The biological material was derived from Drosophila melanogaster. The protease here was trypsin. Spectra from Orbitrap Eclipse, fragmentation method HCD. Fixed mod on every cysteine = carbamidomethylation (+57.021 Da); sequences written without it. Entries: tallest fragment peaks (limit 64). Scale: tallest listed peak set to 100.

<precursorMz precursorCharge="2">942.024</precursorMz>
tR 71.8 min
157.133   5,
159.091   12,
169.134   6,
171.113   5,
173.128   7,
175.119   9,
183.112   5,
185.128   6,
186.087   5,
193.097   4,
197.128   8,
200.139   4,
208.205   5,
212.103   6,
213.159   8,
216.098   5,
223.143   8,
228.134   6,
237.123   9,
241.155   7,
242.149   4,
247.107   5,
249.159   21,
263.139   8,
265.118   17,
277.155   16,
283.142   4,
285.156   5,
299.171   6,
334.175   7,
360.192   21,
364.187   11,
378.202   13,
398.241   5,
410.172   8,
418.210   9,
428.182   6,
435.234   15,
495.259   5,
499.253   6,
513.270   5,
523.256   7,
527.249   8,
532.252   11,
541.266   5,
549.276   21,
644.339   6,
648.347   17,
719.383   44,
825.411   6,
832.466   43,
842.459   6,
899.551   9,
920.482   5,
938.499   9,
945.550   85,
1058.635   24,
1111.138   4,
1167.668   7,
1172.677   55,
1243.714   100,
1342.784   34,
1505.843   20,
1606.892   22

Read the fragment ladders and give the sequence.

Neutral precursor mass: 1882.033 Da, from m/z 942.024 at charge 2+.

With water plus a proton (19.018) as the starting point, the y ladder from the C-terminus reads:
y1 175.119: +156.101 = R
y3 435.234: +260.115 = a gap, perhaps L/I + M(+15.99), or P + Y
y4 549.276: +114.042 = N
y5 648.347: +99.071 = V
y6 719.383: +71.036 = A
y7 832.466: +113.083 = L/I
y8 945.550: +113.084 = L/I
y9 1058.635: +113.085 = L/I
y10 1172.677: +114.042 = N
y11 1243.714: +71.037 = A
y12 1342.784: +99.070 = V
y13 1505.843: +163.059 = Y
y14 1606.892: +101.049 = T
Remaining mass between the last y ion and MH+: 276.15 = a gap, perhaps L/I + Y

The b series goes from the N-terminus, and its starting value is a proton (1.007):
b2 277.155: +276.148 = a gap, perhaps L/I + Y
b3 378.202: +101.047 = T
b4 541.266: +163.064 = Y
b? 825.411: +284.145 = a gap, perhaps F + H, or Q + R
b? 938.499: +113.088 = L/I

The steps fix (276.148 Da)TYVANLLLAVN(260.115 Da)R, where a mass stands for residues that they leave open. L = Leu or Ile.

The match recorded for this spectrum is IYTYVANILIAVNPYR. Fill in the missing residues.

276.148 = IY (calculated 276.147)
260.115 = PY (calculated 260.116)
Peptide mass: 1882.035 Da (calculated).

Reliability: high
Annotated peaks:
internal-IA-28: 157.133
internal-VA: 171.113
y1: 175.119
internal-IA: 185.128
internal-AN: 186.087
internal-NI-28: 200.139
internal-NP: 212.103
internal-NI: 228.134
internal-YT-28: 237.123
internal-YT-18: 247.107
a2: 249.159
internal-YV: 263.139
internal-YT: 265.118
b2: 277.155
internal-VAN: 285.156
internal-ANI: 299.171
internal-YVA: 334.175
b3-18: 360.192
internal-TYV: 364.187
b3: 378.202
internal-VANI: 398.241
internal-YTY-18: 410.172
y3-17: 418.210
internal-YTY: 428.182
y3: 435.234
a4: 513.270
b4-18: 523.256
internal-YTYV: 527.249
y4-17: 532.252
b4: 541.266
y4: 549.276
y5: 648.347
y6: 719.383
b7: 825.411
y7: 832.466
b8-18: 920.482
b8: 938.499
y8: 945.550
y9: 1058.635
y10: 1172.677
y11: 1243.714
y12: 1342.784
y13: 1505.843
y14: 1606.892